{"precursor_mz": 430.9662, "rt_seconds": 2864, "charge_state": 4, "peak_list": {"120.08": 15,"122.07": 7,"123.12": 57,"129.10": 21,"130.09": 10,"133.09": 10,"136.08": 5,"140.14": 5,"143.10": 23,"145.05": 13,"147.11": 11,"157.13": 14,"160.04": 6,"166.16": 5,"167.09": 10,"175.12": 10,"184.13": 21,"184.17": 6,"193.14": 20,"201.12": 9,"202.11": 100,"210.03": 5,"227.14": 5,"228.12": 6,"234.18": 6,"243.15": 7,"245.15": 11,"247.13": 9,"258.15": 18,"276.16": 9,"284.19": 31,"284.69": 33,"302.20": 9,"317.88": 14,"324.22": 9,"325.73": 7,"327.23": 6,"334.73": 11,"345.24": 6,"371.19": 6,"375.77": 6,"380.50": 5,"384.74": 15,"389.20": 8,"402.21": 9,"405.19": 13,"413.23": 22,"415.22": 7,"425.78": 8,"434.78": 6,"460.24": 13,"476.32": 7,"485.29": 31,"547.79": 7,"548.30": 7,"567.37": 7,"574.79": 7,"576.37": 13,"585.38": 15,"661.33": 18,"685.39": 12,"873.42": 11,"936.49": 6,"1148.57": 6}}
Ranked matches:
1. RMTAP[+15.9949]PDLREFDEK | tentative, 60%
2. RM[+15.9949]TAPPDLREFDEK | doubtful, 30%
Too few site-determining ions to place the modification firmly.
Protein: ATP-dependent Clp protease ATP-binding subunit ClpC1 (clpC1, A0R574)
Location: 414-427
Precursor neutral mass: 1719.836 Da
Assigned peaks for the first candidate:
| m/z | ion |
|---|---|
| 129.10 | y1-H2O |
| 258.15 | y2-H2O |
| 120.08 | imm(F) |
| 460.24 | b4 |
| 147.11 | y1 |
| 130.09 | y1-NH3 |
| 276.16 | y2 |
| 389.20 | b3 |
| 574.79 | y9^2 |
| 371.19 | b3-H2O |
| 936.49 | y7 |
| 1148.57 | y9 |

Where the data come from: Origin (species): Mycolicibacterium smegmatis MC2 155. Experimental condition: strain: MC2155; treatment: anti-FLAG co-immunoprecipitation. Proteolytic enzyme: trypsin. Measurements were performed with Q Exactive as the instrument.